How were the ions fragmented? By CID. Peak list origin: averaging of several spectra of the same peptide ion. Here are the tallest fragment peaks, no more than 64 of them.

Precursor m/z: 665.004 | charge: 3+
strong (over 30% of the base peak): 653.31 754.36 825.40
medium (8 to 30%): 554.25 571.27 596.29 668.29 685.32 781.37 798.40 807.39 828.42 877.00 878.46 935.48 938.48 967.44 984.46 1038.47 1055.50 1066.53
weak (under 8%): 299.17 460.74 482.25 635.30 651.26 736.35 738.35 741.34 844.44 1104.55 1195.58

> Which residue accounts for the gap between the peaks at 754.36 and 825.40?
The match is alanine (A): gap 71.04, residue mass 71.04.

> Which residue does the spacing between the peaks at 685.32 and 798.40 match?
Delta = 113.08; match: leucine or isoleucine (L/I) (residue mass 113.08).

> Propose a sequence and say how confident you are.
ANLSNANLEGALATGNTSFK
Probability correct: 0.99

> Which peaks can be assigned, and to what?
299.17 b3; 460.74 y9-18^2; 482.25 y4; 554.25 b6-17; 571.27 b6; 596.29 y5; 635.30 y6-18; 653.31 y6; 668.29 b7-17; 685.32 b7; 736.35 y7-18; 754.36 y7; 781.37 b8-17; 798.40 b8; 807.39 y8-18; 825.40 y8; 938.48 y9; 967.44 b10-17; 984.46 b10; 1038.47 b11-17; 1055.50 b11; 1066.53 y11; 1195.58 y12

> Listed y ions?
y4, y5, y6, y7, y8, y9, y11 and y12.

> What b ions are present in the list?
b3, b6, b7, b8, b10 and b11.